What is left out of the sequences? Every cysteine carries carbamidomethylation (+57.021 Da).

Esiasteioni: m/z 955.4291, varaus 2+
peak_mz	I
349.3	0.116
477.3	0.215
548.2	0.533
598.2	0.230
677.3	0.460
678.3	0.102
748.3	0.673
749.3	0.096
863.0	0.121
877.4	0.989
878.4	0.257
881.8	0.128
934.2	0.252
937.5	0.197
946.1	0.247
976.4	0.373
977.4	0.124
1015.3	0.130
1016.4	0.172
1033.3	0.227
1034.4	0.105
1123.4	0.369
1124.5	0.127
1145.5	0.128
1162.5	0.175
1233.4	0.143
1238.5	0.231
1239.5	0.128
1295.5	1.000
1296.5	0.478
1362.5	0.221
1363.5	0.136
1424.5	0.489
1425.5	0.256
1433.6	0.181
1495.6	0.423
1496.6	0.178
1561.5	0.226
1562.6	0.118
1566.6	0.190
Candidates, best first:
- ANSAAAEGDFVEAEAQSSR (prob. 99%)
Modifications: none; Formula: C77H120N24O33; Theoretical neutral mass: 1908.8450 Da; Order taken from the database: A1-N2, S3-A4, S17-R19
Explained peaks: y12 at 1295.5 | y8 at 877.4 | y7 at 748.3 | y5 at 548.2 | y13 at 1424.5 | y12 M+1 at 1296.5 | y6 at 677.3 | y14 at 1495.6 | y9 at 976.4 | y10 at 1123.4 | y8 M+1 at 878.4 | y13 M+1 at 1425.5 | b10 at 934.2 | parent-H2O²⁺ at 946.1 | y11 at 1238.5 | b7-NH3 at 598.2 | b11 at 1033.3 | b16 at 1561.5 | b14 at 1362.5 | y4 at 477.3 | y15 at 1566.6 | b15 at 1433.6 | y14 M+1 at 1496.6 | b12 at 1162.5 | b11-NH3 at 1016.4 | b13 at 1233.4 | b14 M+1 at 1363.5 | b11-H2O at 1015.3 | y11 M+1 at 1239.5 | b12-NH3 at 1145.5 | y10 M+1 at 1124.5 | y9 M+1 at 977.4 | y17²⁺ at 863.0 | b16 M+1 at 1562.6 | y3 at 349.3 | b11 M+1 at 1034.4 | y6 M+1 at 678.3 | y7 M+1 at 749.3

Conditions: Species of origin: Magallana gigas. For digestion, trypsin was used. Fragment masses are of low resolution, good to about 0.5 m/z.